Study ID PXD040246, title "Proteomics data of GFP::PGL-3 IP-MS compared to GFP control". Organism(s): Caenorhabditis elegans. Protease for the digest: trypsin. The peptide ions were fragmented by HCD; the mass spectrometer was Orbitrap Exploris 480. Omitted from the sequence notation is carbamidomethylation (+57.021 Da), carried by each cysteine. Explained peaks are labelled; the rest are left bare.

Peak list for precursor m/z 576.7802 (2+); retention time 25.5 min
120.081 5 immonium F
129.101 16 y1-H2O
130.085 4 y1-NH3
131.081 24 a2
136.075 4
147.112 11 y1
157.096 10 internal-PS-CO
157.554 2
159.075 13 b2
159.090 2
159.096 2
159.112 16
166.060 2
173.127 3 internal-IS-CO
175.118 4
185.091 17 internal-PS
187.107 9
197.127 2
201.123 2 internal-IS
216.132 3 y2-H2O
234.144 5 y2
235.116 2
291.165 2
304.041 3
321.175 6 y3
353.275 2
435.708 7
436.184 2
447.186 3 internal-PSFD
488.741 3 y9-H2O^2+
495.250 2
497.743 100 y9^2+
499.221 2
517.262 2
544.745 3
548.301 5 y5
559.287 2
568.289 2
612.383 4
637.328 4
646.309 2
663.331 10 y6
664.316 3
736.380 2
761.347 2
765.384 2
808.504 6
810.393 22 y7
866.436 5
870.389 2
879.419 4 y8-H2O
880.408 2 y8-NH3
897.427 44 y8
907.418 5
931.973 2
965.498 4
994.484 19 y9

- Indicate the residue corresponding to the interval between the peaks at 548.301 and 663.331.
  The residue matching the gap of 115.030 is aspartate (D), residue mass 115.027.

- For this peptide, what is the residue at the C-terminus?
  K (lysine).

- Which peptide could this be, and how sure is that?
  SAPSFDNISSK [99%]

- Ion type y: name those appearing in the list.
  y1, y2, y3, y5, y6, y7, y8 and y9.